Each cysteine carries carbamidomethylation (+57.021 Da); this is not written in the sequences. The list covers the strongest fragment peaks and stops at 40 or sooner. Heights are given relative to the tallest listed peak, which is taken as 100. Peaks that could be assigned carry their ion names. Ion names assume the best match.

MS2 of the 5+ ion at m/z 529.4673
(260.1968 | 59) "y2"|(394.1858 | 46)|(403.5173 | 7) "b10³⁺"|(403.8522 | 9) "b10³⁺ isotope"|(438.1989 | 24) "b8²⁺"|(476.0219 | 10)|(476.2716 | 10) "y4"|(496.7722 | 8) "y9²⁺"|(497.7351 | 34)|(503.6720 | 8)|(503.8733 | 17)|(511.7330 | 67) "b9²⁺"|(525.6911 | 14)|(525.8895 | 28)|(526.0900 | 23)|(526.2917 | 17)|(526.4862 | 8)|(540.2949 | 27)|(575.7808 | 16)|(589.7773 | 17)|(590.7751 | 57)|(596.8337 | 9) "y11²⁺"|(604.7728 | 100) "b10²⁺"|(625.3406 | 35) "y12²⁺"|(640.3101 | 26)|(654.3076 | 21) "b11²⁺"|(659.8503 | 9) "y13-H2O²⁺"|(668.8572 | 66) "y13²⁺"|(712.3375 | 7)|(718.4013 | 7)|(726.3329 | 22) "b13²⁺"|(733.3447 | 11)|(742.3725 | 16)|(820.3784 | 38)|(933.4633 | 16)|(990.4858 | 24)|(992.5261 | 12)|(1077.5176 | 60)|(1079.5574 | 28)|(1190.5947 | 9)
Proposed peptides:
* GRSSCGRNFWVSGLSSTTRATDLK, 90%
Modifications: only the fixed ones; Calculated monoisotopic mass: 2642.2983 Da; Mass error: +0.7 ppm; Intensity explained: 44%; Species: Homo sapiens; Order not shown by the fragments: G1-N8, L14-S15, S16-A20, T21-D22, L23-K24

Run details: Material from Homo sapiens was analysed. Proteins were cut into peptides with trypsin. How were the ions fragmented? By HCD.